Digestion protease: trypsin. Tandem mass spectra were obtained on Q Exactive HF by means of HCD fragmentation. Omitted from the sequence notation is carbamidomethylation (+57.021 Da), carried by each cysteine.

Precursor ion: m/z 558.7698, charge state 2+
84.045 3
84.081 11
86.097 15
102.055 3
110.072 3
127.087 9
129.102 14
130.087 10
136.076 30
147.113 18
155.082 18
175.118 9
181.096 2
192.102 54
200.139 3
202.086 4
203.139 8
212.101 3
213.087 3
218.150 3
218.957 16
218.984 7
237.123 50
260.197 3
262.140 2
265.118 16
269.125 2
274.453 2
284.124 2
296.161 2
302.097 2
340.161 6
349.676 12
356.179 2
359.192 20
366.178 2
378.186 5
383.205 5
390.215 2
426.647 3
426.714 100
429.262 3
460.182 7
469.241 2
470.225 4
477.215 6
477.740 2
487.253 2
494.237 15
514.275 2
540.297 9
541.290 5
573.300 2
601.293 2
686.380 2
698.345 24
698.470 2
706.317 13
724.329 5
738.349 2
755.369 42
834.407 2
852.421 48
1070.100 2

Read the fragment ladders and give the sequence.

The 2+ precursor ion, m/z 558.7698, has neutral mass 1115.525 Da.

y ions, from the C-terminus, starting at water plus a proton (19.018):
y1 147.113: +128.095 = K
y2 262.140: +115.027 = D
y3 359.192: +97.052 = P
y4 487.253: +128.061 = Q
y5 601.293: +114.040 = N
y6 698.345: +97.052 = P
y7 755.369: +57.024 = G
y8 852.421: +97.052 = P
Delta mass, final y ion to intact peptide (MH+): 264.11 = a gap that fits T + Y (order open)

So far the sequence reads [264.11 Da]PGPNQPDK, with masses in place of the unread parts.

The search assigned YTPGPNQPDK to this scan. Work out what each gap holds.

YT weighs 264.111, for the gap of 264.11.
Its calculated mass is 1115.525 Da, and the precursor gives 1115.525.

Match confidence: 99%
Ions assigned: y1 147.113 | y2 262.140 | y3 359.192 | y4 487.253 | y5 601.293 | y6 698.345 | y6^2 349.676 | y7 755.369 | y7^2 378.186 | y8 852.421 | y8^2 426.714 | b2 265.118 | y1-H2O 129.102 | y1-NH3 130.087 | y4-H2O 469.241 | y4-NH3 470.225 | y8-H2O 834.407 | a2 237.123 | internal PG-CO 127.087 | internal PG 155.082 | internal PN 212.101 | internal PD 213.087 | internal GPN 269.125 | internal PNQ 340.161 | internal PGPN 366.178 | internal PGPNQ 494.237 | immonium Q-NH3 84.045 | immonium K-NH3 84.081 | immonium Y 136.076